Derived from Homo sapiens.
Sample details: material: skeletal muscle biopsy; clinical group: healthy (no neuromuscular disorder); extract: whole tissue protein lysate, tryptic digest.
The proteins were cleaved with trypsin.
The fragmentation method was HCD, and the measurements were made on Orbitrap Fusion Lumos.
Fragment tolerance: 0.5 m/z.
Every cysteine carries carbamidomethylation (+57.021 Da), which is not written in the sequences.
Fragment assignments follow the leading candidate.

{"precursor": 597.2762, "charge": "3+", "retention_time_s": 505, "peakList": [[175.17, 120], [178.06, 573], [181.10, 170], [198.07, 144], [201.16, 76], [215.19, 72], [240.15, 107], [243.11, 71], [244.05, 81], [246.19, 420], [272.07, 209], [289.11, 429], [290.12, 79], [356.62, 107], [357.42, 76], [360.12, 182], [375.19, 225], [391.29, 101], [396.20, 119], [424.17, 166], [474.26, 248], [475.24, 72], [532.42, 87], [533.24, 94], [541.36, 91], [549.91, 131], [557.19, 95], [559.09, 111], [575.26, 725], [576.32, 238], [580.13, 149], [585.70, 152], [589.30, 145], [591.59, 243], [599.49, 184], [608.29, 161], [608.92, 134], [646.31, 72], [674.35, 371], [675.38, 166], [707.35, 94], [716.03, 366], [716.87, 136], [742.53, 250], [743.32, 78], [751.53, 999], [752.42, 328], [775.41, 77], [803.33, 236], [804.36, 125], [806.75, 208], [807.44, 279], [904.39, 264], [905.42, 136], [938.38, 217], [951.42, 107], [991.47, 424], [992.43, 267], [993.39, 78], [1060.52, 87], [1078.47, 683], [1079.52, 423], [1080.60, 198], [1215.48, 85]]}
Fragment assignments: 175.17 [y(1)] | 246.19 [y(2)] | 272.07 [b(2)-NH3] | 289.11 [b(2)] | 356.62 [b(7)^2] | 360.12 [b(3)] | 375.19 [y(3)] | 391.29 [b(8)-H2O^2] | 474.26 [y(4)] | 475.24 [y(4) isotope] | 549.91 [b(11)-H2O^2] | 557.19 [b(6)-H2O or y(5)-H2O] | 559.09 [b(11)^2] | 575.26 [y(5)] | 576.32 [y(5) isotope] | 591.59 [prec-H2O^3] | 608.29 [y(11)^2 or b(12)^2] | 674.35 [y(6)] | 675.38 [y(6) isotope] | 716.03 [y(14)^2] | 751.53 [y(15)^2] | 803.33 [y(7)] | 804.36 [y(7) isotope] | 904.39 [y(8)] | 905.42 [y(8) isotope] | 991.47 [y(9)] | 992.43 [y(9) isotope] | 1060.52 [y(10)-H2O] | 1078.47 [y(10)] | 1079.52 [y(10) isotope] | 1215.48 [b(12) or y(11)]
Assignment: CQAGSAHSSTEVTVEAR
Confidence: almost certain
Modifications: only the fixed ones; Calculated monoisotopic mass: 1788.8061 Da; Explained intensity: 63%; Bonds covered: 12 of 16; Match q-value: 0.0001; Residues the ladder does not order: C1-Q2, G4-H7